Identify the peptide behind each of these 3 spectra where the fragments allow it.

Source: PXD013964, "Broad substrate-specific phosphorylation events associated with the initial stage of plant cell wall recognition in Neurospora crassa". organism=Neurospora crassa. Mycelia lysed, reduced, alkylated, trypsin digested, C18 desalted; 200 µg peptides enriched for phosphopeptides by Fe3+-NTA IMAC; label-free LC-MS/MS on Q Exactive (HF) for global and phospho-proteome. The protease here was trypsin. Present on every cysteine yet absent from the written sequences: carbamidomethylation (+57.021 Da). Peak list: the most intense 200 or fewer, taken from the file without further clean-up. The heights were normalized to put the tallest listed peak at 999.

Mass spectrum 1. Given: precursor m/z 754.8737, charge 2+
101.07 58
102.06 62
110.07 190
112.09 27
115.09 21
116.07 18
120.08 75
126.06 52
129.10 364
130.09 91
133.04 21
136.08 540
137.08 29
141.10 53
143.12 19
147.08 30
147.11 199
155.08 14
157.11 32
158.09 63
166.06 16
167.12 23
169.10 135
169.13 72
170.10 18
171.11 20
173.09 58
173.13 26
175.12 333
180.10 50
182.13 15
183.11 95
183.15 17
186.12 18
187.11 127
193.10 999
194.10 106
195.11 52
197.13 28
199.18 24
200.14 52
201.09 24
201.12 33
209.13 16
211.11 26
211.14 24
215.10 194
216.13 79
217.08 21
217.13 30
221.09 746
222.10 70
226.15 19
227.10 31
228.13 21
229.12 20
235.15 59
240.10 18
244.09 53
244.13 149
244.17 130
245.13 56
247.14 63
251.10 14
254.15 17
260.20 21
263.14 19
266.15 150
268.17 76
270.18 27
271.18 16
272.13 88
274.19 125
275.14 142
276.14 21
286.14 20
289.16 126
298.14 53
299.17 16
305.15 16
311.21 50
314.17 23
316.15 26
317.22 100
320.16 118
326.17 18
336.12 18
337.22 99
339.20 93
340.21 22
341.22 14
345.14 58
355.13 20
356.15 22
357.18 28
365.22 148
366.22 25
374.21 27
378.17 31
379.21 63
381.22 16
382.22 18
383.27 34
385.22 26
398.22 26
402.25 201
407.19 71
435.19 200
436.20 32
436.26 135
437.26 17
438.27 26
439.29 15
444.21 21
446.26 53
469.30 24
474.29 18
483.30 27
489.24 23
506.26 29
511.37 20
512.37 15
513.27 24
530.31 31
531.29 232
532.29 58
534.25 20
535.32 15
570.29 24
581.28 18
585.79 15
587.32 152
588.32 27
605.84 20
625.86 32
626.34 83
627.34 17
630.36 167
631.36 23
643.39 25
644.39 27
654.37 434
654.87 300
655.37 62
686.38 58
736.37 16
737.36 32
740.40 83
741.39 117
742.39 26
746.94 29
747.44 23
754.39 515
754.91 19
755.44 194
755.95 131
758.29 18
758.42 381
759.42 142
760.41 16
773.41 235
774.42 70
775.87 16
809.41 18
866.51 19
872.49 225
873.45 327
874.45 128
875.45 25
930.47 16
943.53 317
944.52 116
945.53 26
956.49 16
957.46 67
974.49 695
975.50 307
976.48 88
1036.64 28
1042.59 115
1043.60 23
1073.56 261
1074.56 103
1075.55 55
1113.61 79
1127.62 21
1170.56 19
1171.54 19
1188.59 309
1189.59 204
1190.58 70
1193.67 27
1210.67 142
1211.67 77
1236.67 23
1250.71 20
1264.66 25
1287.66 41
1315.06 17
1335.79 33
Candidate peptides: {"GYVDVTDQVELNR with an M+1 precursor": "99%"}
Peak assignments: 193.10 = a2, 221.09 = b2, 974.49 = y8, 136.08 = immonium Y, 758.42 = y6, 175.12 = y1, 873.45 = y7, 1188.59 = y10, 975.50 = y8 isotope, 1073.56 = y9, 531.29 = y4, 1189.59 = y10 isotope, 402.25 = y3, 435.19 = b4, 215.10 = VD internal, 630.36 = y5, 759.42 = y6 isotope, 874.45 = y7 isotope, 187.11 = VD-CO internal, 289.16 = y2, 320.16 = b3, 741.39 = y6-NH3, 194.10 = a2 isotope, 1074.56 = y9 isotope, 183.11 = VT-H2O internal, 407.19 = a4, 222.10 = b2 isotope, 957.46 = y8-NH3, 158.09 = y1-NH3, 102.06 = immonium E, 235.15 = YV-CO internal, 345.14 = TDQ internal, 101.07 = immonium Q, 298.14 = DVT-H2O internal, 244.09 = DQ internal, 200.14 = QV-CO internal, 1287.66 = y11, 201.12 = VT internal, 157.11 = y1-H2O, 378.17 = YVD internal, 137.08 = immonium Y isotope, 506.26 = a5, 357.18 = QVE internal, 112.09 = immonium R-NH3, 385.22 = y3-NH3, 173.13 = VT-CO internal, 211.11 = VE-H2O internal, 316.15 = DVT internal, 875.45 = y7 2nd isotope, 513.27 = y4-H2O, 631.36 = y5 isotope, 314.17 = VDV internal, 217.08 = TD internal, 228.13 = QV internal, 444.21 = VTDQ internal, 534.25 = b5, 229.12 = VE internal, 263.14 = YV internal, 956.49 = y8-H2O, 585.79 = y10-H2O²⁺

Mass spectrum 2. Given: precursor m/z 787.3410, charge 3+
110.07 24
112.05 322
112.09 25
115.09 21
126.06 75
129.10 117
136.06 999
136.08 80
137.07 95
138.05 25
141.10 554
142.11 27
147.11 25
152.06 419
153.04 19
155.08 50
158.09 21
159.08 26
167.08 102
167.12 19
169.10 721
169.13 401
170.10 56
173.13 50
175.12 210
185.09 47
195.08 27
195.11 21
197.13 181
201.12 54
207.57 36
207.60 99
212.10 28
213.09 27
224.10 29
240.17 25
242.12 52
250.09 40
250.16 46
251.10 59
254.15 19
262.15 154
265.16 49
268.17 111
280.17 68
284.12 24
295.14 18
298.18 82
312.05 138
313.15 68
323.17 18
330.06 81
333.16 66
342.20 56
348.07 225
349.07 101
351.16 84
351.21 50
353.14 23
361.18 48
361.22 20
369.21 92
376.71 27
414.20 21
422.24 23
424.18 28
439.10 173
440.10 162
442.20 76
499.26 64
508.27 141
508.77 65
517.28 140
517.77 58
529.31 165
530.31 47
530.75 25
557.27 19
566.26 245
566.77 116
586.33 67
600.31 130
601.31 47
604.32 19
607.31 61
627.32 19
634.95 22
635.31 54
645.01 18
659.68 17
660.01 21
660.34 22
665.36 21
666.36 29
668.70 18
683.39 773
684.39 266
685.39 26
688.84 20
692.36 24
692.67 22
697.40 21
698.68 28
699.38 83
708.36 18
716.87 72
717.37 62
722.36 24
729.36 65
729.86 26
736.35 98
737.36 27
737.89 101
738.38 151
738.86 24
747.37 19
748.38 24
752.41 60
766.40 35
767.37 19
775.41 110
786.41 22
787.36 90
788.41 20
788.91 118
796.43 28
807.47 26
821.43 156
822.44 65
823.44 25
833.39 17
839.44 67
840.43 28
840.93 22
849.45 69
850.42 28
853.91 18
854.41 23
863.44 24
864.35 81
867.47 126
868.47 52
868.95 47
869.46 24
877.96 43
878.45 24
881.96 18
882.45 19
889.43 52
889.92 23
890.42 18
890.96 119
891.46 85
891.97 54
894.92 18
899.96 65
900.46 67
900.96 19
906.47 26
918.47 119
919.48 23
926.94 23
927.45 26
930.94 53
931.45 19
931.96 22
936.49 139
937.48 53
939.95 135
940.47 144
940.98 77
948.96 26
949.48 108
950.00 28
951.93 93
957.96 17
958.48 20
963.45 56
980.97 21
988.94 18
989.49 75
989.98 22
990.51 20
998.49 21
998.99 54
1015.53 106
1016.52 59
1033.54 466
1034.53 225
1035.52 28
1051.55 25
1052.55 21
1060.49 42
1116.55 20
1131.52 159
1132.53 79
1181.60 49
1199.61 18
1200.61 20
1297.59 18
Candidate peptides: {"APVTATRTS(ph)PS(ph)PPSS(ph)PGPAVSR": "75%", "APVTATRT(ph)SPS(ph)PPSS(ph)PGPAVSR": "10%", "APVTAT(ph)RTSPS(ph)PPSS(ph)PGPAVSR": "10%"}
Peak assignments for the leading candidate: 683.39 = y7, 169.10 = b2, 141.10 = a2, 1033.54 = y11-H3PO4, 684.39 = y7 isotope, 566.26 = y11²⁺, 175.12 = y1, 529.31 = y5, 1131.52 = y11, 262.15 = y2, 517.28 = y11-H3PO4²⁺, 936.49 = y10-H3PO4, 867.47 = b9-H3PO4, 566.77 = y11²⁺ isotope, 268.17 = b3, 369.21 = b4, 298.18 = PVT internal, 1132.53 = y11 isotope, 280.17 = PVT-H2O internal, 586.33 = y6, 839.44 = y9-H3PO4, 752.41 = y8-H3PO4, 342.20 = y7²⁺, 170.10 = b2 isotope, 868.47 = b9-H3PO4 isotope, 351.21 = b4-H2O, 265.16 = y5²⁺, 530.31 = y5 isotope, 250.16 = b3-H2O, 666.36 = y7-NH3, 142.11 = a2 isotope, 376.71 = y8-H3PO4²⁺, 685.39 = y7 2nd isotope, 112.09 = immonium R-NH3, 240.17 = a3, 422.24 = b5-H2O, 697.40 = b7, 158.09 = y1-NH3, 361.22 = y3, 1297.59 = y13-H3PO4, 323.17 = PGPA internal

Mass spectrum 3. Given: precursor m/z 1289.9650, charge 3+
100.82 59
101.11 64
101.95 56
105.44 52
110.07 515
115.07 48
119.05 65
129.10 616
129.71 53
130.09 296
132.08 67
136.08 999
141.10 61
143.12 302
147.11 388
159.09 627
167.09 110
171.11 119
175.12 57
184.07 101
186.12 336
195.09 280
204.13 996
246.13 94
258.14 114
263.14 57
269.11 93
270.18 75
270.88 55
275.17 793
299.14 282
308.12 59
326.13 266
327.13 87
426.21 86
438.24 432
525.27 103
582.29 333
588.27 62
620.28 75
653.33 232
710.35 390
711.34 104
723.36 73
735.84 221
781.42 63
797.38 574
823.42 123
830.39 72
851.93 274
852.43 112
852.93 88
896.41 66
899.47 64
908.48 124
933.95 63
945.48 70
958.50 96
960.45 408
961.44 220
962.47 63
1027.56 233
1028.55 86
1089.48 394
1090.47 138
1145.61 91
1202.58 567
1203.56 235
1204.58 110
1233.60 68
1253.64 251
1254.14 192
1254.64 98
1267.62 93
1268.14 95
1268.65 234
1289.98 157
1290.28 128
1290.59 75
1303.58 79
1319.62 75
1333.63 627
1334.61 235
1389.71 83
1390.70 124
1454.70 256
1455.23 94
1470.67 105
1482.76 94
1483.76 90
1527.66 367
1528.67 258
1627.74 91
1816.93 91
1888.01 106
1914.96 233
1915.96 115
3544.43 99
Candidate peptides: {"GLSWGGSLIRPEATGYGLVYYVGHMLEYSGAGSYAGK with an M+1 precursor": "99%"}
Peak assignments: 136.08 = immonium Y, 204.13 = y2, 275.17 = y3, 159.09 = immonium W, 1333.63 = y13, 129.10 = y1-H2O, 797.38 = y9, 1202.58 = y12, 110.07 = immonium H, 438.24 = y4, 960.45 = y10, 1089.48 = y11, 710.35 = y8, 147.11 = y1, 186.12 = y2-H2O, 582.29 = y6, 143.12 = a2, 130.09 = y1-NH3, 299.14 = YY-CO internal, 195.09 = GH internal, 851.93 = b17²⁺, 326.13 = GHM internal, 1027.56 = b10, 653.33 = y7, 735.84 = y14²⁺, 908.48 = b18²⁺, 823.42 = b16²⁺, 171.11 = b2, 258.14 = b3, 852.43 = b17²⁺ isotope, 167.09 = GH-CO internal, 1470.67 = y14, 525.27 = y5, 1482.76 = b15, 269.11 = HM internal, 1483.76 = b15 isotope, 852.93 = b17²⁺ 2nd isotope, 327.13 = YY internal, 426.21 = VYY internal, 1389.71 = b26²⁺, 270.18 = GLV internal, 101.11 = immonium K, 899.47 = b18-H2O²⁺, 308.12 = YSG internal, 263.14 = y5²⁺